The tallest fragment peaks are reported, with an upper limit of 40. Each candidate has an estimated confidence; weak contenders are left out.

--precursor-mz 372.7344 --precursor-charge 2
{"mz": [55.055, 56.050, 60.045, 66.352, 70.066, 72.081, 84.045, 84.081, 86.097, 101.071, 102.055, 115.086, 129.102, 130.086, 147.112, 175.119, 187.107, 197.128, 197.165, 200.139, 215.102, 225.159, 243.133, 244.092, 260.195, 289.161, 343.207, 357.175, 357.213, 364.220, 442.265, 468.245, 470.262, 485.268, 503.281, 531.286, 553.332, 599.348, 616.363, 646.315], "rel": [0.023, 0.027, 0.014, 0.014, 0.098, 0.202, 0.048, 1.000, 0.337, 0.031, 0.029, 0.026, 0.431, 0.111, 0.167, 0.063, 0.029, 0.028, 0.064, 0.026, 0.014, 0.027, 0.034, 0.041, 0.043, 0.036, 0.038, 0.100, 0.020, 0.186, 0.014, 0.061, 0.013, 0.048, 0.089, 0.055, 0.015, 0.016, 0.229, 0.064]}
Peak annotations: 84.081 = imm. K-NH3, 86.097 = imm. L/I, 129.102 = y_1-H2O, 130.086 = y_1-NH3, 147.112 = y_1, 200.139 = y_2-H2O, 225.159 = b_2-NH3, 357.175 = internal DGLA, 357.213 = b_3, 364.220 = precursor-NH3++, 485.268 = y_5-H2O, 503.281 = y_5, 599.348 = y_6-NH3, 616.363 = y_6
Top candidate: KLDGLAK 95%
Precursor error: +0.1 ppm
Explained intensity: 71%
Neutral mass: 743.454 Da
Order not shown by the fragments: G4-A6

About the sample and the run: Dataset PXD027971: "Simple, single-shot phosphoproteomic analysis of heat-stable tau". The study covers Macaca mulatta and Rattus norvegicus. Conditions of this sample: material: dorsolateral prefrontal cortex; time: 25.3 years of age; age group: aged; extract: heat-stable fraction, total lysate (unenriched). The digestion used trypsin. Acquired on Q Exactive.